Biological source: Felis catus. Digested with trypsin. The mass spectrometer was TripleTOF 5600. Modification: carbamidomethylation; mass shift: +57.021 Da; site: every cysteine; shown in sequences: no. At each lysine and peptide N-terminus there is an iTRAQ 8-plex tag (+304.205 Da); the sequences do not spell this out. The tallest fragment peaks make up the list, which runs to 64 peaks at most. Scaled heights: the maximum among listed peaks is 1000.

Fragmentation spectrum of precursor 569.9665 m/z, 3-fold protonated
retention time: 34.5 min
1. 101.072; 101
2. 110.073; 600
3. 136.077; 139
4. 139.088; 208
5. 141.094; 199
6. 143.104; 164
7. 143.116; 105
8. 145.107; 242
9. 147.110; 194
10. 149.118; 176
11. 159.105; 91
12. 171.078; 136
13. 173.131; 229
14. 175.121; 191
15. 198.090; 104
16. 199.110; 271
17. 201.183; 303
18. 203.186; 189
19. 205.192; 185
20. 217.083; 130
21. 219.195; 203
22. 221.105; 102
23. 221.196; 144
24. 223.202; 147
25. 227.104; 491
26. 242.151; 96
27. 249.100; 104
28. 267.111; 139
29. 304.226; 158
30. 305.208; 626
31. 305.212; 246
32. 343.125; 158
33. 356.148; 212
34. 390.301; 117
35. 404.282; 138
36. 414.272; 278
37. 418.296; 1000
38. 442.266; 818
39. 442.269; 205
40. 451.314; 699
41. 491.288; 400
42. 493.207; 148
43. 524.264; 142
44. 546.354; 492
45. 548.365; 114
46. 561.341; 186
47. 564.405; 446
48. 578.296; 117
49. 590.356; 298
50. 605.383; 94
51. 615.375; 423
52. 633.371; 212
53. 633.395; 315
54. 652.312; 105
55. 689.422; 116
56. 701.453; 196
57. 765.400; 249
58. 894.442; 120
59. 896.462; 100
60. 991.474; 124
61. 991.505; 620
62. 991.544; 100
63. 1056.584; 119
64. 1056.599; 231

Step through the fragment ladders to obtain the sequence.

The 3+ precursor at m/z 569.9665 corresponds to a neutral mass of 1706.878 Da.

The y-ion series, read from the C-terminus, with a start of 19.018 (water plus a proton):
y1 175.121: +156.103 = R
y3 524.264: +349.143 = a gap (could be W + Y, in either order)
y4 652.312: +128.048 = Q
y5 765.400: +113.088 = L/I
y6 894.442: +129.042 = E
y7 991.505: +97.063 = P
Final y -> MH+: 716.38 = residues not identified by this step

Series: b; read from: N-terminus; start: a proton (1.007):
b1 442.269: +441.262 = H with the terminal +304.21
b 1056.584: +614.315 = residues not identified by this step

Given the precursor mass, the b ion at 442.269 and the y ion at 991.505 break bonds that are 275.12 apart: a gap (could be F + Q, in either order)

These singly charged ions give only part of the sequence: H{275.12}PELQ{349.143}R. Each L may be isoleucine.

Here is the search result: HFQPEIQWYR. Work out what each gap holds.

- FQ: calculated 275.127, observed 275.12
- WY: calculated 349.143, observed 349.143
Peptide mass: 1706.884 Da (calculated).

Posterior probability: 0.99
Matched peaks: 175.121: y1 | 524.264: y3 | 652.312: y4 | 765.400: y5 | 894.442: y6 | 991.505: y7 | 442.269: b1 | 1056.584: b6 | 414.272: a1 | 561.341: a2 | 101.072: imm Q | 110.073: imm H | 136.077: imm Y | 305.212: intact tag